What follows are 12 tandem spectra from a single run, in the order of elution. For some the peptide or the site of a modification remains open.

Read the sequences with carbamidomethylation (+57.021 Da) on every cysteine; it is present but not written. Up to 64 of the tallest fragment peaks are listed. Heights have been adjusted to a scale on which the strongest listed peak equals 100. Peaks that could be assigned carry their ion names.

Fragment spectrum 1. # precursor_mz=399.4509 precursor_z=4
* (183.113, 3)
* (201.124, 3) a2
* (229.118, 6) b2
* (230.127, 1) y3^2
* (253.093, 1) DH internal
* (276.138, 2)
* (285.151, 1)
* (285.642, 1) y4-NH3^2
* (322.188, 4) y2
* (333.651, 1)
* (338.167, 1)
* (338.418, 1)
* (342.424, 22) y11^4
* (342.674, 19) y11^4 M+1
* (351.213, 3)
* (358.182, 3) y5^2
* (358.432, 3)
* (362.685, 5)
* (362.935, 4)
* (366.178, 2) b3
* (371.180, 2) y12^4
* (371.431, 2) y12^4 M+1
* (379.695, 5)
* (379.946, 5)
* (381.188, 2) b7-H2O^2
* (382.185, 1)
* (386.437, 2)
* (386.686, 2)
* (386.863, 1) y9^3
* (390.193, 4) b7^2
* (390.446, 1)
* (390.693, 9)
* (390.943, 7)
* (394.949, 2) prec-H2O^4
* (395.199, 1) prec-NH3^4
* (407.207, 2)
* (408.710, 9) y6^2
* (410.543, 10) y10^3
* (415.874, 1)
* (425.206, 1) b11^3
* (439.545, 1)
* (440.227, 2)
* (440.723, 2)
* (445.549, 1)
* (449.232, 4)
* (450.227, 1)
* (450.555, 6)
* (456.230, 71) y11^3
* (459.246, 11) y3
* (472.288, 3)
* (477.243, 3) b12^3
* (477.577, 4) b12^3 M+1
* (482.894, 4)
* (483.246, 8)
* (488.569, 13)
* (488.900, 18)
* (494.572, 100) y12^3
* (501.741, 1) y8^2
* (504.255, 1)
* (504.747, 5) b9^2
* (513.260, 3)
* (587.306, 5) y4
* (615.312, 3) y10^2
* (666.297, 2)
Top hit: IDHARADTQQHRF 99%
Protein: Proteasome subunit alpha type (CHLRE_17g724350v5, A8J6K9)

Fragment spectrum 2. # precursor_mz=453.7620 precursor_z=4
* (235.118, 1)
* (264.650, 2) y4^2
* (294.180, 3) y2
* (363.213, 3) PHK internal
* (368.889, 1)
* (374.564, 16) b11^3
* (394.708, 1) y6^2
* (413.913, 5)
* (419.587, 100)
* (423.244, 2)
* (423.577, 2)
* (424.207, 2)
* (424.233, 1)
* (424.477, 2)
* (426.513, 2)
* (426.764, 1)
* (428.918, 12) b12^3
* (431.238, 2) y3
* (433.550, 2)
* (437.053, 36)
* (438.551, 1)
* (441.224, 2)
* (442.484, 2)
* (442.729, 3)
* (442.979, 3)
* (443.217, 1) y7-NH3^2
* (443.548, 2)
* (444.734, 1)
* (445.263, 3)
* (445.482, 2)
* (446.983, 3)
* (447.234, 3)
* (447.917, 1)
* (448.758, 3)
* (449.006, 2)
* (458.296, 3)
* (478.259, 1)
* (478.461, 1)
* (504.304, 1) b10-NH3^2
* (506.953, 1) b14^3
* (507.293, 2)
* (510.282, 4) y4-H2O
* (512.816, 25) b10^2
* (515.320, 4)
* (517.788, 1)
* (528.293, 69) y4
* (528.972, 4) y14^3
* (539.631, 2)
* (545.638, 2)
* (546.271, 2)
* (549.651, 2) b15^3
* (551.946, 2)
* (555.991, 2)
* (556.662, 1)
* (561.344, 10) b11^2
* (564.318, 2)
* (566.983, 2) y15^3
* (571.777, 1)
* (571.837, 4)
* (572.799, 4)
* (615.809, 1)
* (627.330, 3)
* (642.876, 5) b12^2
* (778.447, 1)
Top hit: INAKKAKGVNPYPHKF 99%
Protein: Lysine--tRNA ligase (CHLRE_03g160500v5, A8J7C8)

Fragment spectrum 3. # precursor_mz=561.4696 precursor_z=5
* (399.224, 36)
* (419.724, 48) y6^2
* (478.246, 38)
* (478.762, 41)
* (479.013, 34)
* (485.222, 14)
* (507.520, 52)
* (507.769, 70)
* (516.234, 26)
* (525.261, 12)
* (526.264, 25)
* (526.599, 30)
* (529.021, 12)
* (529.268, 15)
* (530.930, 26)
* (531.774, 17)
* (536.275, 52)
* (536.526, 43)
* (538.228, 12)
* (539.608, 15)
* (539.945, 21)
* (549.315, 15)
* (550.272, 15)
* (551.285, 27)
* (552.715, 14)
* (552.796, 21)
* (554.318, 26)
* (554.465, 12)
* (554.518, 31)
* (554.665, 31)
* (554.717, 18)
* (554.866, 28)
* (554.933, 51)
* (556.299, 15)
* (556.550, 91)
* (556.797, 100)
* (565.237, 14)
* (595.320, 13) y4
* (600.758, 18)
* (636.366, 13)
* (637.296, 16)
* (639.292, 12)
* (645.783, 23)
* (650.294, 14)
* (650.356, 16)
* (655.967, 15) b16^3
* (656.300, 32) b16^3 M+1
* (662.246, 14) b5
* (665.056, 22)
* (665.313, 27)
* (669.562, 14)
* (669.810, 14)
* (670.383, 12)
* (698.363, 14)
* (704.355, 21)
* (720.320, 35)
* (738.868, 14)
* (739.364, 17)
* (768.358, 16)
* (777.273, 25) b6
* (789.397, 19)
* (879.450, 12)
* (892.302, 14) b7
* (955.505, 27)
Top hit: KECEDDDKKKFQDLADKDKERY 60%

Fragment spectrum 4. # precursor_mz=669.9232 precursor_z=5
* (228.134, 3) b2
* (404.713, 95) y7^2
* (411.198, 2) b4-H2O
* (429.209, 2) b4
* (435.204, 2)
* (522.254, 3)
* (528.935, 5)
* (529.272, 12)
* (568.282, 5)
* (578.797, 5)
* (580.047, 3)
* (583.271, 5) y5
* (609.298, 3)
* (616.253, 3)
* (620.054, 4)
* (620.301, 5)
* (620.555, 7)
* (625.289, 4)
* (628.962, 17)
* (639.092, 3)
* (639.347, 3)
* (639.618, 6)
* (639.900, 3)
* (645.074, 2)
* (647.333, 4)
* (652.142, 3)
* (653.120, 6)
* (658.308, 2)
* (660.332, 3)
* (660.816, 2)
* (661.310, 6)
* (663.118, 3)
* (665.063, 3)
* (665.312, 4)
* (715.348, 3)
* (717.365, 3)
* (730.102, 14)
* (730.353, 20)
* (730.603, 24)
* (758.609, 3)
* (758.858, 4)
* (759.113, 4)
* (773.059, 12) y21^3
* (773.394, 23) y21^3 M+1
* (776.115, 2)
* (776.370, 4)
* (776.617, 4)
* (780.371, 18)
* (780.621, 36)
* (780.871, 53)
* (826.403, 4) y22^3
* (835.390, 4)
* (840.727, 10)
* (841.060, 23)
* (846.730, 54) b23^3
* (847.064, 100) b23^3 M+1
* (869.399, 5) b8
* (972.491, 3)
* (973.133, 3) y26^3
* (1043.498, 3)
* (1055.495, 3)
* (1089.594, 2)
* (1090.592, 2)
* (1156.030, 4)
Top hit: VQSNPDEVCPAGWKPGDKTMKPDPKGSKEY 60%

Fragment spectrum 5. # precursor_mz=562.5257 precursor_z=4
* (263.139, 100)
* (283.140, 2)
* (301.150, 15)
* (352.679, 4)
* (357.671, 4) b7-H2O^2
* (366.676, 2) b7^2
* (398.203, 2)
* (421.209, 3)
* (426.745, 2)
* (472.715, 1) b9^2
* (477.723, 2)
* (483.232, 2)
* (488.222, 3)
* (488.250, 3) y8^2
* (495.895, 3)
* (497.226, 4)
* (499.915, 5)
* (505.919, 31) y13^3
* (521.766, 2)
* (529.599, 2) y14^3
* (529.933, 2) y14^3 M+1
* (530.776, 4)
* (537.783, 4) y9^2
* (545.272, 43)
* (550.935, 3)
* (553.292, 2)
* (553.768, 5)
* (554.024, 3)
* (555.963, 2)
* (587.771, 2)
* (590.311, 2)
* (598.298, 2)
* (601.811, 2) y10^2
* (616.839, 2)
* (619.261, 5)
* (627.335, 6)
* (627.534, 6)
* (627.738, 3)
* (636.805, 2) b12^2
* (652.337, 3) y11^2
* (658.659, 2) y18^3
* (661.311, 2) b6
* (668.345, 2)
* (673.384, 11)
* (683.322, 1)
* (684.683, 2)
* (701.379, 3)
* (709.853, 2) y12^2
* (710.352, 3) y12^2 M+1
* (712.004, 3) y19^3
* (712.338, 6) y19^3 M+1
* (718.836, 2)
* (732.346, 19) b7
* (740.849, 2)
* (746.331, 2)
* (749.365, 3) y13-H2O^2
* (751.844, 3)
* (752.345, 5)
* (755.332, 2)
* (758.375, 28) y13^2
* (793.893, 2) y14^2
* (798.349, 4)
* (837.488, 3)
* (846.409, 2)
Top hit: LCRSGSAPDTQVISDNVKHY 90%
Protein: proteasome endopeptidase complex (CHLRE_12g531100v5, A8IVY4)

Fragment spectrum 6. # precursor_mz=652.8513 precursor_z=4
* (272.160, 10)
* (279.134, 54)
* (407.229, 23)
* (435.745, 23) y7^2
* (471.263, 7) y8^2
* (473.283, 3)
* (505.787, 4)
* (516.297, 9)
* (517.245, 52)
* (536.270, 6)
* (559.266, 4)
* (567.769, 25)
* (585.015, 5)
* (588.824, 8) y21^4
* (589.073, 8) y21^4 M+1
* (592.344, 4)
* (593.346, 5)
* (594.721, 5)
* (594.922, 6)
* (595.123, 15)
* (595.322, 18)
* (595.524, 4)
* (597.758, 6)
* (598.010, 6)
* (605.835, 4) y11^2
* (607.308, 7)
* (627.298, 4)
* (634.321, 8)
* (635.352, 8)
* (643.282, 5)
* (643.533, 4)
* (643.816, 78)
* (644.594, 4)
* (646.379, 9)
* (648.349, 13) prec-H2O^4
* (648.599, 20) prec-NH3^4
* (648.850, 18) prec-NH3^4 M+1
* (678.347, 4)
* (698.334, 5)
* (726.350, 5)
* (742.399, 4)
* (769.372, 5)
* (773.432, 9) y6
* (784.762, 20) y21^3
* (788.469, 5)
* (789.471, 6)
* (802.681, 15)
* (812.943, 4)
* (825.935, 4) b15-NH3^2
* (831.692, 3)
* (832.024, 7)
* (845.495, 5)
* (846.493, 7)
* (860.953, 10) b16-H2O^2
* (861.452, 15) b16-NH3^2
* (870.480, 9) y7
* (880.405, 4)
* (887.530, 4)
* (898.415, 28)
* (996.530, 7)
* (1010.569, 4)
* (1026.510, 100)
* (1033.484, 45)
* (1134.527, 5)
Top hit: QQPVLKKAFQDDTPAAPPPKREF 60%

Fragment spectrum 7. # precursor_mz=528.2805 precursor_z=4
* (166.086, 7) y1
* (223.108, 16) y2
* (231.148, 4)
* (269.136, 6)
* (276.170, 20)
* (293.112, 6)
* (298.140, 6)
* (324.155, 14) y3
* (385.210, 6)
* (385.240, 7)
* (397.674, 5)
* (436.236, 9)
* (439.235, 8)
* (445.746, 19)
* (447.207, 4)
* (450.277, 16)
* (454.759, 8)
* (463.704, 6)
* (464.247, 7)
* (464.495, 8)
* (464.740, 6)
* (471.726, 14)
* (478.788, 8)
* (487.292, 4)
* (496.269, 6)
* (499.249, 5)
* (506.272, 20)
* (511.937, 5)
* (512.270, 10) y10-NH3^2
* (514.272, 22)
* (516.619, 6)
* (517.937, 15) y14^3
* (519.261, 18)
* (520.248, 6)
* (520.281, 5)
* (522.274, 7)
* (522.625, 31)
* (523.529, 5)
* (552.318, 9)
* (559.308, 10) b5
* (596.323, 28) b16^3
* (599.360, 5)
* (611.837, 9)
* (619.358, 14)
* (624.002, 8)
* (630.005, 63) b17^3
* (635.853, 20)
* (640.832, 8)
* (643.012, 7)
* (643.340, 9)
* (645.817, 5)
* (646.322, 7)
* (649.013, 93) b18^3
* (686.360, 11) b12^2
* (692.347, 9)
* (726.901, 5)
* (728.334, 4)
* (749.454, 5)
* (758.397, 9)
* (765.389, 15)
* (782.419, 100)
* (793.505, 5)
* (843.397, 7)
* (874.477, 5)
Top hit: KITTDPEERTTVKSSITGF 50% / FGLLGPNGAGKTTTINMLTGF 35%
The evidence is split between these peptides.

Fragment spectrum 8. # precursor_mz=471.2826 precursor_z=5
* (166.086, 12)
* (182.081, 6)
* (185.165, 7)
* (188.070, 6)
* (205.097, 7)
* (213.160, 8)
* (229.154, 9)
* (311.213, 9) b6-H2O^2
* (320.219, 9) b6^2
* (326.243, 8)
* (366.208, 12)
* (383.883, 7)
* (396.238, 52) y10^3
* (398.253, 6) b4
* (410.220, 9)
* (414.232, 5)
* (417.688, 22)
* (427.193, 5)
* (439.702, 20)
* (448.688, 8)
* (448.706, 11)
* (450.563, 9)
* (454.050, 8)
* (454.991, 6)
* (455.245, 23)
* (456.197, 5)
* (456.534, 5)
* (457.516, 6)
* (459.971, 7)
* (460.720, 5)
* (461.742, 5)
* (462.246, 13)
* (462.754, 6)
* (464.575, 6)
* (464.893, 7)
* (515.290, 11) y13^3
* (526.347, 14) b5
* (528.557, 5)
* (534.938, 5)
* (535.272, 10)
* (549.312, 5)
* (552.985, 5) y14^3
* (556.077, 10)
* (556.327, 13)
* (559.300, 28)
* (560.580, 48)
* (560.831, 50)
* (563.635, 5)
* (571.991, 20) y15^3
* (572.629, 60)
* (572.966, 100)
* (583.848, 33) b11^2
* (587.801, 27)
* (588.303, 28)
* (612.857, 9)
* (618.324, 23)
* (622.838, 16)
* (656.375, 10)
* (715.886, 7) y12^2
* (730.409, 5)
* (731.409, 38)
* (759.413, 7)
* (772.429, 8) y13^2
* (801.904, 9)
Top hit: GRAIKLGIIEDTTNRNRLAKL 90%
Protein: Heat shock protein 90B (HSP90B, A0A220IUF1)

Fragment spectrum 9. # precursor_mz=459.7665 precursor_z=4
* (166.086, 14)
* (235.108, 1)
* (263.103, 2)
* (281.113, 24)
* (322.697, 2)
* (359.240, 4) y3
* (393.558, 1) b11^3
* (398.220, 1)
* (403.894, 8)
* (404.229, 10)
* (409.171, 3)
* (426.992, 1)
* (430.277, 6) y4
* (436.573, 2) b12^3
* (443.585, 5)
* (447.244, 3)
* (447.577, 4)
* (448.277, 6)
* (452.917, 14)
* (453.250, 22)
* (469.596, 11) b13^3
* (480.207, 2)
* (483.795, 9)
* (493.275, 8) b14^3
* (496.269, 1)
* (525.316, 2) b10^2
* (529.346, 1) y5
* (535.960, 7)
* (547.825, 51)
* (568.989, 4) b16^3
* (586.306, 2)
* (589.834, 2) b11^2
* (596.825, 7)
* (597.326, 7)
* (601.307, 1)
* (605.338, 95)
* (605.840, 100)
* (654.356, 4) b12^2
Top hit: TRLPARGTPVEEVAARL 90%
Protein: sphinganine-1-phosphate aldolase (CHLRE_03g155051v5, A0A2K3DVY2)

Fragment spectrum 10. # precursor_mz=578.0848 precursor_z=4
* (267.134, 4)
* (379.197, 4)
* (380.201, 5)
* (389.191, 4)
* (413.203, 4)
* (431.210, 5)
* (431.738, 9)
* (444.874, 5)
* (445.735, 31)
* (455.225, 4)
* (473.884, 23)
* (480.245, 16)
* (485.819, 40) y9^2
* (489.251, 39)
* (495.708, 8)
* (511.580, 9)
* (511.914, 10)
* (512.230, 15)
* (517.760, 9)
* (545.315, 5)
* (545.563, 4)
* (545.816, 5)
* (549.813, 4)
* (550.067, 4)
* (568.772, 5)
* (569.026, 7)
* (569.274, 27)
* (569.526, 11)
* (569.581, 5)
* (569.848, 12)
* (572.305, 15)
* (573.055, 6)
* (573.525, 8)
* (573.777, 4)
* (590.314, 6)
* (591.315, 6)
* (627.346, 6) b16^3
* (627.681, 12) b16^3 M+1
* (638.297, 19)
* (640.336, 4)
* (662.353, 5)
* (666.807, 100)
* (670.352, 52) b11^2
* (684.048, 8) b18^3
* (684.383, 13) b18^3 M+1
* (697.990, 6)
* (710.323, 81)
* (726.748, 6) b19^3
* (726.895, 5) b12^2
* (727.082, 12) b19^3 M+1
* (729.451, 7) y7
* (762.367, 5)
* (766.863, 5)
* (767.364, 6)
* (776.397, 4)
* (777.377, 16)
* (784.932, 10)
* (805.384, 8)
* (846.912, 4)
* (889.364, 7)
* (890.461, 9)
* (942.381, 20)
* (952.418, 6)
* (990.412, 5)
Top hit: (ac)-SKSKPQLREQDLKALDVAKL 90%
Protein: Elongation factor Tu, chloroplastic (CHLRE_02g098450v5, A8I232)

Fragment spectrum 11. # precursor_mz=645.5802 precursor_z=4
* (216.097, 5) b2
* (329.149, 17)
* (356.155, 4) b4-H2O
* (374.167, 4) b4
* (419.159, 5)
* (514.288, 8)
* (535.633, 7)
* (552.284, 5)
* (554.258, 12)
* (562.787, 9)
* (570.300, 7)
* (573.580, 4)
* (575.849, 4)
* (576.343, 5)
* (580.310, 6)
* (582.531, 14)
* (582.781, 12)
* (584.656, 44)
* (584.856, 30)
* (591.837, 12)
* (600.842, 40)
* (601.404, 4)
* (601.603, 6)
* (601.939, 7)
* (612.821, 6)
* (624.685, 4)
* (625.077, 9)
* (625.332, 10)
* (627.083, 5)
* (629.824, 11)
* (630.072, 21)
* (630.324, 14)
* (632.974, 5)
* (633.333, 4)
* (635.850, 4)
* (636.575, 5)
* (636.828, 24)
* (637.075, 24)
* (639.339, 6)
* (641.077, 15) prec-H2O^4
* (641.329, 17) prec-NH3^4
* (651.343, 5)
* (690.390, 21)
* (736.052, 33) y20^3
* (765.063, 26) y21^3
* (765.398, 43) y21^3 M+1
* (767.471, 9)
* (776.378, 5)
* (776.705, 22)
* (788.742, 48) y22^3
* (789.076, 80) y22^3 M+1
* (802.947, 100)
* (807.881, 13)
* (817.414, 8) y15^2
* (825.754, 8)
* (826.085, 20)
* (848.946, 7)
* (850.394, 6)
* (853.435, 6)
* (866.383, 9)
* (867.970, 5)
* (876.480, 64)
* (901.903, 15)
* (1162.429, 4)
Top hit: NTASPIYKAGDVM(ox)NIKSGNAAVRW 60%

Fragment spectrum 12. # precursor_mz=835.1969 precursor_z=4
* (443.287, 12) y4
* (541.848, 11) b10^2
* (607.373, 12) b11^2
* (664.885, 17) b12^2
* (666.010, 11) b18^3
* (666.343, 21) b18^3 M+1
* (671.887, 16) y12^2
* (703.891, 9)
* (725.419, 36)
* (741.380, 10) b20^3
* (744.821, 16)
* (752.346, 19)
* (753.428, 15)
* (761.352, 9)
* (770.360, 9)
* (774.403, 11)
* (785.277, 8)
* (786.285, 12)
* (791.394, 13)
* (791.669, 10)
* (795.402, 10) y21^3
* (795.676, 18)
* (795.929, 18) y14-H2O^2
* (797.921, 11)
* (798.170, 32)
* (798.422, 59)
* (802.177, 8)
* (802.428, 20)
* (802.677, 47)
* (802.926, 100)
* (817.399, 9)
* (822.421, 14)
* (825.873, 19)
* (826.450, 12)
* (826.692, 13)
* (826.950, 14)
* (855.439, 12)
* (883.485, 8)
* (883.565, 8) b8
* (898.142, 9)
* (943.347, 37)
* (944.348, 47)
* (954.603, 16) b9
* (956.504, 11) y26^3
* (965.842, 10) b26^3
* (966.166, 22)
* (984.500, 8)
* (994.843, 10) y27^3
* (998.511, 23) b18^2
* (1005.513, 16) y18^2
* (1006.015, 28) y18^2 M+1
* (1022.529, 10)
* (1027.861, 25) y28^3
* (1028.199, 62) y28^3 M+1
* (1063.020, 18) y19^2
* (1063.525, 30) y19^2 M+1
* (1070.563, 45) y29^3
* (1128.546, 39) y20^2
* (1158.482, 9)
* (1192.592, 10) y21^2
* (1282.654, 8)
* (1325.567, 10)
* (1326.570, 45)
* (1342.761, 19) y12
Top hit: KKVDSVIIAKMDGTENEHPEIEVKGFPTIL 90%
Protein: Protein disulfide-isomerase (PDI, O48949)

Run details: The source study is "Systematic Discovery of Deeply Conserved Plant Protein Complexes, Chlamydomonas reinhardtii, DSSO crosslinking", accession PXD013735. Source species: Chlamydomonas reinhardtii. Co-fractionation and crosslinking mass spectrometry to discover conserved protein complexes in Chlamydomonas reinhardtii. A native cell extract was separated by size exclusion chromatography. Each fraction was crosslinked with DSSO and digested with trypsin or chymotrypsin, and each digest was run twice. Proteolytic enzyme: chymotrypsin. Measured on Orbitrap Fusion Lumos (CID).